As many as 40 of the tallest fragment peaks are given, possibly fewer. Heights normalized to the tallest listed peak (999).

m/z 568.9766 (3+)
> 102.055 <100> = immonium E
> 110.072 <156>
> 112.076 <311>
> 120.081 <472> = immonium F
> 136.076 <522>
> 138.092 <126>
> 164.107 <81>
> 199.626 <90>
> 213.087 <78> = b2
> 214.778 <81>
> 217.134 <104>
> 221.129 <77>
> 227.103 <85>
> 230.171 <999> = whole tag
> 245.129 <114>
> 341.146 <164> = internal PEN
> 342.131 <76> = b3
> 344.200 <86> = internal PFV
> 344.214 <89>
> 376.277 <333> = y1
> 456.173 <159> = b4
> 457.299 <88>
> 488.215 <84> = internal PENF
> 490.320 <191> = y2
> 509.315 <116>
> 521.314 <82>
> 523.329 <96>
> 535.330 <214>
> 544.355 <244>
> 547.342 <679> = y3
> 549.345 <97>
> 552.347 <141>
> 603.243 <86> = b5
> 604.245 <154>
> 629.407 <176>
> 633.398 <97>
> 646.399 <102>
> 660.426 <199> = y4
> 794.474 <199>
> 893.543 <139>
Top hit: DPENFPFVVLGNK(tmt)
Match probability: 99%
Formula: C77[13C]4H122N17[15N]O22 | Mass error: -0.3 ppm | Intensity explained: 49% | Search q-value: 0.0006 | Source protein: Ras-related protein Rab-7a (RAB7A, P51149) | Position in protein: 114-126 | Taxon: Homo sapiens

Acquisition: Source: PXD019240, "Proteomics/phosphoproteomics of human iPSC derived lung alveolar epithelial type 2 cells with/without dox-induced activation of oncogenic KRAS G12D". The sample was sourced from Homo sapiens. Sample conditions: strain: iPSC line with NKX2-1 GFP and SFTPC tdTomato reporters; material: iPSC-derived alveolar epithelial type 2 cells; genotype: doxycycline-inducible KRAS G12D in AAVS1; extract: whole proteome; tmt mix: doxycycline vs vehicle. The peptides result from digestion with trypsin. What were the spectra measured on? Q Exactive HF-X. Peaks come from MaxQuant's processed lists, in which most multiply charged fragments are given as 1+.